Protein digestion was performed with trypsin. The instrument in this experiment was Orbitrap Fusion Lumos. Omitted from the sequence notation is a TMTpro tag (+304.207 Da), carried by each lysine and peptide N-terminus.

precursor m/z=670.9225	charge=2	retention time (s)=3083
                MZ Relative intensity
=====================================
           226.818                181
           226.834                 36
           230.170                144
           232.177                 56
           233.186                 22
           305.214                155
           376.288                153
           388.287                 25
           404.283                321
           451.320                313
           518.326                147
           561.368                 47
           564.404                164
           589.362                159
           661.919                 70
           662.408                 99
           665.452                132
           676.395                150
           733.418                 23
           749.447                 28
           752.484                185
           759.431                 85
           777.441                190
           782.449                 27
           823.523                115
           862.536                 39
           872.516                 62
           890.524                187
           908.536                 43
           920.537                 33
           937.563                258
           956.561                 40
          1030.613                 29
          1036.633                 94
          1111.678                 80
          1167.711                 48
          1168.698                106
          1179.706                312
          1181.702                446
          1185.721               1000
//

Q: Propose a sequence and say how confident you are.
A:
* VNASTLK - confident

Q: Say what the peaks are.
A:
mz,ion
305.214,cleaved tag
376.288,a1
404.283,b1
451.320,y1
518.326,b2
561.368,a3
564.404,y2
589.362,b3
661.919,parent-H2O^2
662.408,parent-NH3^2
665.452,y3
676.395,b4
749.447,a5
752.484,y4
759.431,b5-H2O
777.441,b5
823.523,y5
862.536,a6
872.516,b6-H2O
890.524,b6
920.537,y6-NH3
937.563,y6

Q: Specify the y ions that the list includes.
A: y1, y2, y3, y4, y5 and y6.

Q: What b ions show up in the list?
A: b1, b2, b3, b4, b5 and b6.